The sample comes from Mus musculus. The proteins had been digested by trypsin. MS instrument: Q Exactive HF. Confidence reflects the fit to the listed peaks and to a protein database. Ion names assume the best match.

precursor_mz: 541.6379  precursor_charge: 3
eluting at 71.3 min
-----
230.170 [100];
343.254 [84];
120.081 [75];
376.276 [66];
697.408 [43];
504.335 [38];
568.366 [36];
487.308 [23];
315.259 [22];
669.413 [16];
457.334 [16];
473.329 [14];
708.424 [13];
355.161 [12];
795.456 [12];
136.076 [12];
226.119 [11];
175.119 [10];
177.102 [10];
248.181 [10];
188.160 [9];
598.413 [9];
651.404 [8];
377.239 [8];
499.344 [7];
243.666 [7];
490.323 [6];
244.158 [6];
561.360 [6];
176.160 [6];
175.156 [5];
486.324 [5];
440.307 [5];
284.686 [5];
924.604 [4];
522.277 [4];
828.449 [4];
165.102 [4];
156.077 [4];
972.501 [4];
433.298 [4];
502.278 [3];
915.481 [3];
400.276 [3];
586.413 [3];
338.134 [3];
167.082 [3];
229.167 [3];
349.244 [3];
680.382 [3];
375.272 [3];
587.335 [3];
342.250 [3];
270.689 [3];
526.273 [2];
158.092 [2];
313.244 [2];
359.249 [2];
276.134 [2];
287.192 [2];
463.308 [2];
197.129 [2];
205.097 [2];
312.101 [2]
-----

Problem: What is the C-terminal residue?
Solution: Residue: lysine (K).

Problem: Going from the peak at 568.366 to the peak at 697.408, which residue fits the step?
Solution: That is a gap of 129.042, so it matches glutamate (E) (residue mass 129.043).

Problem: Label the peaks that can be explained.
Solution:
mz,ion
120.081,Imm-F
177.102,GF-CO internal
205.097,GF internal
226.119,PQ internal
230.170,whole tag
244.158,y2-NH3++
276.134,FQ internal
315.259,a1
343.254,b1
355.161,PQE internal
359.249,y1-NH3
376.276,y1
440.307,b2
486.324,y2-H2O
487.308,y2-NH3
504.335,y2
568.366,b3
651.404,y3
669.413,a4
680.382,b4-NH3
697.408,b4
708.424,y4
795.456,y5
828.449,b5
915.481,b6
972.501,b7

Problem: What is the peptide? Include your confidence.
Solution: [TMT6plex]-LPQEMSGFQK[TMT6plex]
Probability: 99%

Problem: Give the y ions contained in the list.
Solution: y1, y2, y3, y4 and y5.

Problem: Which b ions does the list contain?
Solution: b1, b2, b3, b4, b5, b6 and b7.